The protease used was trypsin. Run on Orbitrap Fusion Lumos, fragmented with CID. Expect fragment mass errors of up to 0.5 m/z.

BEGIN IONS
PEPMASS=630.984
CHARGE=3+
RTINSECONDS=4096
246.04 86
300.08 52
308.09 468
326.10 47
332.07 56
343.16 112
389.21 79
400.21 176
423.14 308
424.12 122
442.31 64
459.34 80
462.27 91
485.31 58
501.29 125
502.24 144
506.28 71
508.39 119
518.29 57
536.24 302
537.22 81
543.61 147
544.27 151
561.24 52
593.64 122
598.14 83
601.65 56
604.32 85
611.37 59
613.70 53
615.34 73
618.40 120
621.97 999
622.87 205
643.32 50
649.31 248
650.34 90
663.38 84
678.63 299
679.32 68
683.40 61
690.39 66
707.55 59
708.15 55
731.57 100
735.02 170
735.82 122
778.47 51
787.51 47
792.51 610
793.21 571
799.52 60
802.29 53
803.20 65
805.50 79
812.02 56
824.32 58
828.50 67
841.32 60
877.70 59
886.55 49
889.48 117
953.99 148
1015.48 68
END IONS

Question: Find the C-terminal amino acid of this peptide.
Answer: R, arginine.

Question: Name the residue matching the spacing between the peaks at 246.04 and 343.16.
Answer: The gap is 97.12, which matches proline (P), residue mass 97.05.

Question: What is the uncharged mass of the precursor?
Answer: A neutral mass of 1889.930 Da follows from (m/z − 1.00728) × 3.

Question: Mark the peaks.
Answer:
246.04	y2 +AR
343.16	y3 +P
442.31	y4 +V
690.39	y6 +FT
544.27	y9++ +MQH
593.64	y10++ +V
621.97	y11++ +G
678.63	y12++ +I
735.02	y13++ +L
792.51	y14++ +D
308.09	b2 +FC(+57.02)
423.14	b3 +D
536.24	b4 +L
649.31	b5 +I
805.50	b7 +GV
518.29	b4-H2O
424.12	b3 isotope
537.22	b4 isotope
650.34	b5 isotope

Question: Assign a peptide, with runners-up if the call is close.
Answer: FC(+57.02)DLIGVMQHFTVPAR
ID confidence: very strong, 99%

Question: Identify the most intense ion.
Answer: m/z 621.97 is y11++: the last 11 residues (GVMQHFTVPAR), charge 2+.

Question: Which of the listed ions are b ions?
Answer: b2, b3, b4, b5 and b7.

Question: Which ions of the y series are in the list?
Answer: y2, y3, y4, y6, y9, y10, y11, y12, y13 and y14.